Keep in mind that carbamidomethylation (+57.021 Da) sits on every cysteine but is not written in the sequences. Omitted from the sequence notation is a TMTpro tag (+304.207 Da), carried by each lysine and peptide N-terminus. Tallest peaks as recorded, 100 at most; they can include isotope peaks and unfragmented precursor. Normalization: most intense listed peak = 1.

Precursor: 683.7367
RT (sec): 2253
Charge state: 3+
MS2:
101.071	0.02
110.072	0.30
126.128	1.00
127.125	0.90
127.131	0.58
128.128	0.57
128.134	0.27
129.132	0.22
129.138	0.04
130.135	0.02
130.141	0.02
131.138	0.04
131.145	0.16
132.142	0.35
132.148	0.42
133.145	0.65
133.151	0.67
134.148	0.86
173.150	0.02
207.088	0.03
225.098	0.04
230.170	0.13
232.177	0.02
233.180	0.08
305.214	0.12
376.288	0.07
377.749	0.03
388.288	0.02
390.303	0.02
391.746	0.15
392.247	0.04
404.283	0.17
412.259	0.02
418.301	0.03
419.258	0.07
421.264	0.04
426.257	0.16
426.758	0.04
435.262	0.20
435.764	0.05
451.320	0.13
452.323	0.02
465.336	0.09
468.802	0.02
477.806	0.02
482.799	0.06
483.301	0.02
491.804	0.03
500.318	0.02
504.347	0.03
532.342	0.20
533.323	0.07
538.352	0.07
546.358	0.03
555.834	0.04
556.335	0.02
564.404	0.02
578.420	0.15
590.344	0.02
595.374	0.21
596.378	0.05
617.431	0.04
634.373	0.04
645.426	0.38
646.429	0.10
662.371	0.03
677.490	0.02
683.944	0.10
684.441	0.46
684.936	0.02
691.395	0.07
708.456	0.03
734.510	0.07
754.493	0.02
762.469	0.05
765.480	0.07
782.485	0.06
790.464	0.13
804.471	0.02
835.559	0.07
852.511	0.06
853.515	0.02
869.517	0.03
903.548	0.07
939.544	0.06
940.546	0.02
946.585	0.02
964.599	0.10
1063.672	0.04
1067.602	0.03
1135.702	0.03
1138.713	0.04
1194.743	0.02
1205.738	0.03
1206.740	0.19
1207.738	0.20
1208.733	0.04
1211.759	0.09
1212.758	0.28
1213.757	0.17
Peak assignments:
101.071  Q immonium
110.072  H immonium
126.128  tag reporter
127.125  tag reporter
127.131  tag reporter
128.128  tag reporter
128.134  tag reporter
129.132  tag reporter
129.138  tag reporter
130.135  tag reporter
130.141  tag reporter
131.138  tag reporter
131.145  tag reporter
132.142  tag reporter
132.148  tag reporter
133.145  tag reporter
133.151  tag reporter
134.148  tag reporter
207.088  internal HS-H2O
225.098  internal HS
305.214  cleaved tag
391.746  b4++
392.247  b4++ M+1
419.258  b1+
426.257  b5-H2O++
426.758  b5-H2O++ M+1
435.262  b5++
435.764  b5++ M+1
451.320  y1+
452.323  y1+ M+1
482.799  b6-H2O++
483.301  b6-H2O++ M+1
491.804  b6++
504.347  a2+
532.342  b2+
538.352  y2+
555.834  b7++
556.335  b7++ M+1
590.344  b8-H2O++
595.374  y3+
596.378  y3+ M+1
617.431  a3+
645.426  b3+
646.429  b3+ M+1
662.371  b10-H2O++
708.456  y4+
754.493  a4+
765.480  y5+
782.485  b4+
852.511  y6+
853.515  y6+ M+1
869.517  b5+
939.544  y7+
940.546  y7+ M+1
964.599  b6-H2O+
1067.602  y8+
Candidate sequences:
1) NLLHSLQSSGIGSK (0.99)
Modified residues: only the fixed ones
Calculated mass: 2048.1875 Da
Matched intensity: 75%
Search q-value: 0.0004
From protein: Stalled ribosome sensor GCN1 (GCN1, Q92616)
Measured neutral mass: 2048.188 Da

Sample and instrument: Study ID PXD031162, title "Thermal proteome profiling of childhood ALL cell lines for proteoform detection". Organism of origin: Homo sapiens. Sample details: material: cells; health: childhood B cell precursor acute lymphoblastic leukemia; extract: soluble protein after heat treatment; fraction: 56. The peptides result from digestion with trypsin. Spectra were recorded on Q Exactive HF using HCD fragmentation.